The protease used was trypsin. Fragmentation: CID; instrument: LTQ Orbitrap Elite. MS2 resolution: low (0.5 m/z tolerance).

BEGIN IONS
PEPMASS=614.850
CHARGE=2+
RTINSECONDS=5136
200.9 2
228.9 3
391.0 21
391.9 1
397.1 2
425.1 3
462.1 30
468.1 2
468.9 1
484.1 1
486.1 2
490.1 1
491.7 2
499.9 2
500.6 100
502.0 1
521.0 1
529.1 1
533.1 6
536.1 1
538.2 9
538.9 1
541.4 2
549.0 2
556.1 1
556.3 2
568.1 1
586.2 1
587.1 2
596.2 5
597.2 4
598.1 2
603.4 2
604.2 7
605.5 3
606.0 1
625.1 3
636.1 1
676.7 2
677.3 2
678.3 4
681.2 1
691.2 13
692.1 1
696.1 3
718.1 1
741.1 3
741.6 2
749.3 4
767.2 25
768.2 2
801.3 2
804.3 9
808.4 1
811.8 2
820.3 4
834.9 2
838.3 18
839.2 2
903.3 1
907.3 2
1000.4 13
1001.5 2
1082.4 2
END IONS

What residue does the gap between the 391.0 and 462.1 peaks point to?
Gap 71.1: alanine (A), residue mass 71.0.

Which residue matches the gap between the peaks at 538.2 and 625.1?
Gap of 86.9 observed, consistent with residue mass 87.0 for serine (S).

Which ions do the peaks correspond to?
391.0 y3 +PFK, 462.1 y4 +A, 533.1 y5 +A, 604.2 y6 +A, 691.2 y7 +S, 804.3 y8 +L, 1000.4 y10 +PV, 500.6 y10²⁺, 228.9 b2 +DL, 425.1 b4 +PV, 538.2 b5 +L, 625.1 b6 +S, 696.1 b7 +A, 767.2 b8 +A, 838.3 b9 +A, 491.7 y10-H2O²⁺, 678.3 b7-H2O, 749.3 b8-H2O, 820.3 b9-H2O, 200.9 a2, 397.1 a4, 391.9 y3 isotope, 692.1 y7 isotope, 768.2 b8 isotope, 839.2 b9 isotope, 1001.5 y10 isotope

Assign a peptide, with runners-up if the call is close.
#1 DLPVLSAAAPFK - 99%

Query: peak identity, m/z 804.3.
The m/z 804.3 peak is y8, meaning the last 8 residues (LSAAAPFK), charge 1+.

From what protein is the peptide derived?
2',3'-cyclic-nucleotide 2'-phosphodiesterase (cpdB, A0A154I9U2, Rhizobium leguminosarum), residues 427 to 438; it is shared, with other genes numbering 15.

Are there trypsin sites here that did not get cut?
Zero.

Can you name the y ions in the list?
y3, y4, y5, y6, y7, y8 and y10.